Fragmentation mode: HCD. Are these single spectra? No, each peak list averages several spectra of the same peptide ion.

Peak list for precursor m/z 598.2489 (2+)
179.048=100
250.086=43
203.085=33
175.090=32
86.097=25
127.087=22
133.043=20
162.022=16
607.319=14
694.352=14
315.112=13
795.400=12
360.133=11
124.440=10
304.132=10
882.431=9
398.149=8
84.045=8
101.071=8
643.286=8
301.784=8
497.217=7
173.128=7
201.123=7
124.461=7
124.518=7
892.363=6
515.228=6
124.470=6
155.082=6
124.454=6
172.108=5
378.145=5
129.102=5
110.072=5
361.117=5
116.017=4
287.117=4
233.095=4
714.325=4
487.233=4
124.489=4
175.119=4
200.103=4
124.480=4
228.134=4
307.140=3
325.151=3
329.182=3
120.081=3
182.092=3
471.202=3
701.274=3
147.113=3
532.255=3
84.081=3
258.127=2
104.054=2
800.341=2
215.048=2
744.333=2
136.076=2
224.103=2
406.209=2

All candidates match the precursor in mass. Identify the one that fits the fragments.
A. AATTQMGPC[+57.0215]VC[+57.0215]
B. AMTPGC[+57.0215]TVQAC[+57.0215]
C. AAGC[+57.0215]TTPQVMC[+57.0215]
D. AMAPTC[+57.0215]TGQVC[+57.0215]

B, sequence AMTPGC[+57.0215]TVQAC[+57.0215]. b and y ions that find a matching peak: 1 for A, 6 for B, 3 for C and 2 for D.

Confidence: 0.99
Fragment annotation: 84.045 = imm(Q-NH3) | 101.071 = imm(Q) | 104.054 = imm(M) | 127.087 = int. PG-CO | 133.043 = imm(C(cam)) | 155.082 = int. PG | 172.108 = int. QA-CO | 173.128 = int. TV-CO | 175.090 = a(2) | 179.048 = y(1) | 200.103 = int. QA | 201.123 = int. TV | 203.085 = b(2) | 228.134 = int. VQ | 233.095 = int. MT | 250.086 = y(2) | 304.132 = b(3) | 315.112 = int. PGC[+57.0215] | 329.182 = int. TVQ | 360.133 = y(3)-H2O | 361.117 = y(3)-NH3 | 378.145 = y(3) | 515.228 = int. PGC[+57.0215]TV | 643.286 = int. PGC[+57.0215]TVQ | 701.274 = b(7)-H2O | 800.341 = b(8)-H2O | 892.363 = y(8)